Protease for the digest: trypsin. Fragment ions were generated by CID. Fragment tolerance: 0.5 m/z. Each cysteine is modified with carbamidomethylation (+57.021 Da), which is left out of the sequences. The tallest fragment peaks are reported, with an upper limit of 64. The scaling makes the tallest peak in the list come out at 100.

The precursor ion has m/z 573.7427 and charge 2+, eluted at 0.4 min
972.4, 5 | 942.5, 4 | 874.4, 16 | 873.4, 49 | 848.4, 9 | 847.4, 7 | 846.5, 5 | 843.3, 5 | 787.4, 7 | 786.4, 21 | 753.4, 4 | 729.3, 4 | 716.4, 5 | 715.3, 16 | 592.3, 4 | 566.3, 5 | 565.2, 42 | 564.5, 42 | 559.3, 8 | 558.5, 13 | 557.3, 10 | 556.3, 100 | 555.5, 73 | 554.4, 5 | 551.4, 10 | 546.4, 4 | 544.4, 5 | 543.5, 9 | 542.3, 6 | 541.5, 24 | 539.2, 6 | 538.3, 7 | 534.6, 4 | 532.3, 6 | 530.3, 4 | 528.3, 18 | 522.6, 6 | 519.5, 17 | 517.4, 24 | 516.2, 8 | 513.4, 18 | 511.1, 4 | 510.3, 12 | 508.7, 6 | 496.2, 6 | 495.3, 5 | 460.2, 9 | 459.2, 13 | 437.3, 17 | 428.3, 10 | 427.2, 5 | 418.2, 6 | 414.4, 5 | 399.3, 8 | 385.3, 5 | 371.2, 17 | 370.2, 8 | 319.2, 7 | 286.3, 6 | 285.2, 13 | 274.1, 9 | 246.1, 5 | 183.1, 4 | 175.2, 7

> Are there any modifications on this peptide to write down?
None.

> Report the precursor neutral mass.
The neutral mass is 1145.471 Da, from (m/z − 1.00728) × 2.

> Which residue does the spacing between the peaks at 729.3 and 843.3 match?
The gap is 114.0, which matches asparagine (N), residue mass 114.0.

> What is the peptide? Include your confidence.
LCSACHNER
Estimated probability: 0.99

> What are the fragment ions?
y1	175.2
y3	418.2
y4	555.5
y5	715.3
y6	786.4
y7	873.4
y7(2+)	437.3
y8(2+)	517.4
b2	274.1
b5	592.3
b6	729.3
b7	843.3
b8	972.4
y4-17	538.3
y7-18(2+)	428.3
parent-18(2+)	564.5
y5 iso1	716.4
y6 iso1	787.4
y7 iso1	874.4